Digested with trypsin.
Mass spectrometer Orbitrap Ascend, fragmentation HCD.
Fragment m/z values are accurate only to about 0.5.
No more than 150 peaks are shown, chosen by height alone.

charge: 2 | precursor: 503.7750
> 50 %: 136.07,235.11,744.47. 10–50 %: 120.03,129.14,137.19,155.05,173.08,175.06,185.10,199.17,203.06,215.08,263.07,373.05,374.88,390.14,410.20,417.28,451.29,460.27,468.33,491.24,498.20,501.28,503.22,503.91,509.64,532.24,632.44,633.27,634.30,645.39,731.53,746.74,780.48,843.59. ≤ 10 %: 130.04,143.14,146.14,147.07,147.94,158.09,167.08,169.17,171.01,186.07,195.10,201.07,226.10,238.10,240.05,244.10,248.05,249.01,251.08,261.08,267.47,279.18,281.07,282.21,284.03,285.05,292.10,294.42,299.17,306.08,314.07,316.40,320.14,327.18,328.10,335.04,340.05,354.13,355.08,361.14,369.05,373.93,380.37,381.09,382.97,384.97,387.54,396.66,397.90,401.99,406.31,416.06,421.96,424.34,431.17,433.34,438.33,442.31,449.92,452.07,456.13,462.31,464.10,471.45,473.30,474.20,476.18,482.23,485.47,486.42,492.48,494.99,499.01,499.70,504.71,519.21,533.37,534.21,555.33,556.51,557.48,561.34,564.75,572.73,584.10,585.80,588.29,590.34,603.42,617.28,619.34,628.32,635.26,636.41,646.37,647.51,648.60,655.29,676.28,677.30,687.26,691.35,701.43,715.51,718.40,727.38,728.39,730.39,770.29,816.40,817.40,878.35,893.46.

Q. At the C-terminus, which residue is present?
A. K, that is, lysine.

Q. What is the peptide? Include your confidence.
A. YVVGQSFAK[Label:13C(6)15N(2)], 99%

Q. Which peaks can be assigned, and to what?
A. 155.05 [y1 +K[Label:13C(6)15N(2)]]; 226.10 [y2 +A]; 460.27 [y4 +SF]; 588.29 [y5 +Q]; 645.39 [y6 +G]; 744.47 [y7 +V]; 843.59 [y8 +V]; 263.07 [b2 +YV]; 634.30 [b6]; 617.28 [b6-NH3]; 235.11 [a2]; 373.05 [y3 or y7++]; 494.99 [prec-H2O++]; 120.03 [F immonium]; 635.26 [b6 isotope]; 646.37 [y6 isotope]

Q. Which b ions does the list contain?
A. b2 and b6.

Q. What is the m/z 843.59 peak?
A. The peak at m/z 843.59 is assigned to y8, which represents the last 8 residues (VVGQSFAK), charge 1+.